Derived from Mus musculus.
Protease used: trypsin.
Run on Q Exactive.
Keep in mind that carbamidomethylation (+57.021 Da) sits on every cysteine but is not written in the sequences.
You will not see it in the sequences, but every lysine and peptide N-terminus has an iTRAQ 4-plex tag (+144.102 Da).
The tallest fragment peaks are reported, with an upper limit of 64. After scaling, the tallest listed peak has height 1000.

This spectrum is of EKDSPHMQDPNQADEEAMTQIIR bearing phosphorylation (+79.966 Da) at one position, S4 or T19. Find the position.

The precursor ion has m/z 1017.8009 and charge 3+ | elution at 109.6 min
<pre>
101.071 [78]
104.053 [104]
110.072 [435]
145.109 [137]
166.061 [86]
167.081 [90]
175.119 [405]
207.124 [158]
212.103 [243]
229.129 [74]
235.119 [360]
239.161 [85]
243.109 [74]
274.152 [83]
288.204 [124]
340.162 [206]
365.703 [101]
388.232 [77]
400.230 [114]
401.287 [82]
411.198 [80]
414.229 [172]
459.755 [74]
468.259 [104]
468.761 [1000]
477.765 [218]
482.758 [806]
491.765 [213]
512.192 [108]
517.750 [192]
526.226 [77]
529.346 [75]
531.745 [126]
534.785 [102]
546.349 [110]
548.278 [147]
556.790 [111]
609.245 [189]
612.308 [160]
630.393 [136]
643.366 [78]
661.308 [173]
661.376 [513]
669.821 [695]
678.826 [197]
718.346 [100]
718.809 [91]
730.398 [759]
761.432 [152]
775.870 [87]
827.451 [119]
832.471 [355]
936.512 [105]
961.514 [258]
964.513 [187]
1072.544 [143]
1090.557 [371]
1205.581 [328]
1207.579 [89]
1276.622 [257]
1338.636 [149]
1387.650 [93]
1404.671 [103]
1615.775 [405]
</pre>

The site is S4, and the peptide is written EKDS(+79.97)PHMQDPNQADEEAMTQIIR. Judged by y7+ at 832.471, y9+ at 1090.557 and y14+ at 1615.775, the fit is to S4 and not to T19.

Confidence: 99%
Peaks accounted for:
immonium Q: 101.071
immonium M: 104.053
immonium H: 110.072
whole tag: 145.109
y1+: 175.119
internal-PH-CO: 207.124
internal-PN: 212.103
internal-PH: 235.119
internal-NQ: 243.109
b1+: 274.152
y2+: 288.204
internal-PNQ: 340.162
b4-H3PO4++: 365.703
internal-KD: 388.232
y3+: 401.287
internal-PNQA: 411.198
b5-H3PO4++: 414.229
b6-H3PO4++: 482.758
internal-HMQD: 512.192
internal-PNQAD: 526.226
y4+: 529.346
b6++: 531.745
b2+: 546.349
b7-H3PO4++: 548.278
internal-PHMQD: 609.245
b8-H3PO4++: 612.308
y5+: 630.393
b3-H2O+: 643.366
b3+: 661.376
b9-H3PO4++: 669.821
b10-H3PO4++: 718.346
b9++: 718.809
b4-H3PO4+: 730.398
y6+: 761.432
b5-H3PO4+: 827.451
y7+: 832.471
y8+: 961.514
b6-H3PO4+: 964.513
y9-H2O+: 1072.544
y9+: 1090.557
y10+: 1205.581
y11+: 1276.622
b9-H3PO4+: 1338.636
y12-NH3+: 1387.650
y12+: 1404.671
y14+: 1615.775